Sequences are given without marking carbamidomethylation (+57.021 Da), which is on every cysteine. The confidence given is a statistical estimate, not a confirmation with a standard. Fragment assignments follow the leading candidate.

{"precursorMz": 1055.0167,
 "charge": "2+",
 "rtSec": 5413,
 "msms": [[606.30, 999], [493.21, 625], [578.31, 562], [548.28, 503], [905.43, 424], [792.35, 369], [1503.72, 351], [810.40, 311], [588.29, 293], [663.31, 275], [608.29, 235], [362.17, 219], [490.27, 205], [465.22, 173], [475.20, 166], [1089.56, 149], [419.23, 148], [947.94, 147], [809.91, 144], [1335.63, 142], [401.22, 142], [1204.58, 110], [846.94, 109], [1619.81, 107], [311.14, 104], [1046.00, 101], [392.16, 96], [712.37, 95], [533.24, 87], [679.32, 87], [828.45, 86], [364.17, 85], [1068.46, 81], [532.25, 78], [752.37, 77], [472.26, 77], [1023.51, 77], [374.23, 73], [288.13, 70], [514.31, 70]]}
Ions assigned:
y4 548.28
y5 +D 663.31
y6 +E 792.35
y7 +I 905.43
y9 +AL 1089.56
y11 +DM 1335.63
y13 +PA 1503.72
y16 2+ +M(ox)ML 947.94
b3 +TLM(ox) 362.17
b4 +M 493.21
b5 +L 606.30
b11 1204.58
b4-H2O 475.20
b5-H2O 588.29
a4 465.22
a5 578.31
precursor-H2O 2+ 1046.00
Likeliest peptide: TLM(ox)MLPADMALIEDPEFR - highly likely, 90%; TLMM(ox)LPADMALIEDPEFR - less likely, 5%
Formula: C92H149N21O29S3; Calculated monoisotopic mass: 2107.9992 Da; Explained intensity: 68%; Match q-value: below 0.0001; Observed mass: 2108.019 Da

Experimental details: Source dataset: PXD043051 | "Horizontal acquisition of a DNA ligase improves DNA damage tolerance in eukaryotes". Organism(s): Adineta vaga. Experimental condition: material: whole animal soluble protein extract. Cleaved with trypsin. Run on timsTOF Pro.